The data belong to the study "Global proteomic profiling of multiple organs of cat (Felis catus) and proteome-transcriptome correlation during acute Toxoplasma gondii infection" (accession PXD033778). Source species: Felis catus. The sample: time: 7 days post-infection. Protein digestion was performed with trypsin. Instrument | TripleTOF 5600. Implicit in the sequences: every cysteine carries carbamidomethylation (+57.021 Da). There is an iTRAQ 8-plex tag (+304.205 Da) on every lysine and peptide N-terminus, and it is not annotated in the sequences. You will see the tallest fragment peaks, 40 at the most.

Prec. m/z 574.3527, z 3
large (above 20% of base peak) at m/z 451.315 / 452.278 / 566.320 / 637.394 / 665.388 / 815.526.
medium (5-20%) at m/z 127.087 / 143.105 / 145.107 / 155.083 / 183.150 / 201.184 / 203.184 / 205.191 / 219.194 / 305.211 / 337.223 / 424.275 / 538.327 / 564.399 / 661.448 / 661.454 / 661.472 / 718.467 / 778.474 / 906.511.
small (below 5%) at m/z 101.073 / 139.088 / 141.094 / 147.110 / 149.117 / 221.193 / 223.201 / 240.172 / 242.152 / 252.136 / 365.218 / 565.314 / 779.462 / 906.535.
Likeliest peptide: FNVIQPGPIK
Match confidence: 99%
Other possibilities: none
PTMs: only the fixed ones
Elemental formula: C67[13C]14H133N19[15N]2O19
Calculated mass: 1720.0497 Da
Precursor error: -7.8 ppm
Intensity explained: 70%
Bonds covered: 9 of 9
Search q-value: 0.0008
Taxon: Felis catus
Neutral mass: 1720.036 Da
Residues whose order the peaks leave open: none
Fragment ions: 305.211 cleaved tag, 365.218 int(PGPI), 451.315 y1+, 452.278 b1+, 538.327 a2+, 564.399 y2+, 566.320 b2+, 637.394 a3+, 661.454 y3+, 665.388 b3+, 718.467 y4+, 778.474 b4+, 815.526 y5+, 906.535 b5+